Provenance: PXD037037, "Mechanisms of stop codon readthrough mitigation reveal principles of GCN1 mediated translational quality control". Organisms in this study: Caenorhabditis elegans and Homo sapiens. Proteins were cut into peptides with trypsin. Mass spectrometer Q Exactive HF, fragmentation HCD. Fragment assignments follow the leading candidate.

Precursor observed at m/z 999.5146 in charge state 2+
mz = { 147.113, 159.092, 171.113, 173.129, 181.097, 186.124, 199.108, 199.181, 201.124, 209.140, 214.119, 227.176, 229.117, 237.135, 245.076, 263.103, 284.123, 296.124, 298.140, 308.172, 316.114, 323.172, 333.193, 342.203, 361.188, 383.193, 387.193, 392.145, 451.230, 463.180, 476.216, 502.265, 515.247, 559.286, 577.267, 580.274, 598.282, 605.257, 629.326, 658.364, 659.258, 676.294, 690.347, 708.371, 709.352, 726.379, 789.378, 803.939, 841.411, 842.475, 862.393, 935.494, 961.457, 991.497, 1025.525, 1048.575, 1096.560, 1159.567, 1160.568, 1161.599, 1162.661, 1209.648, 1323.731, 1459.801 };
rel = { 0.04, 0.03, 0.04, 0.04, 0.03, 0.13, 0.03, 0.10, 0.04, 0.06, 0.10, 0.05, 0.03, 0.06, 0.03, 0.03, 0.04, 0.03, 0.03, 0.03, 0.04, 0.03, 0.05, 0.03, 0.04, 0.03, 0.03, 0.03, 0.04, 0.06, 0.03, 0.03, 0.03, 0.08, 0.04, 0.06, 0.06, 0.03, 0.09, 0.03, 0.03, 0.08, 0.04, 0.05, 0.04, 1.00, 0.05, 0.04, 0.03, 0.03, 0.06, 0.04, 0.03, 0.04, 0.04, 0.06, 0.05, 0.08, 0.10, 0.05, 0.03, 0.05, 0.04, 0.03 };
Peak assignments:
y(6): 726.38
a(2): 186.12
internal IL-CO: 199.18
b(2): 214.12
y(5): 629.33
b(6): 676.29
internal PPQQE: 580.27
internal FDEA: 463.18
a(3): 333.19
internal IL: 227.18
y(6)-H2O: 708.37
b(7): 789.38
y(10): 1096.56
y(11): 1209.65
internal DEA: 316.11
y(6)-NH3: 709.35
internal PPQQ: 451.23
b(3): 361.19
internal LD-CO: 201.12
y(9): 1025.53
y(1): 147.11
internal FD: 263.10
internal FDE: 392.15
internal LD: 229.12
internal PPQ: 323.17
y(4)-NH3: 515.25
internal DE: 245.08
y(7): 841.41
b(4): 476.22
b(5): 605.26
Proposed peptides:
* NVFDEAILAALDPPQQEK (confidence 0.99)
Mods: none; Molecular formula: C89H140N22O30; Precursor mass error: +2.0 ppm; Share of listed intensity explained: 64%; Cleavages seen: 12 of 17; Observed mass: 1997.015 Da; Order not shown by the fragments: N1-V2, A10-L11, P14-E17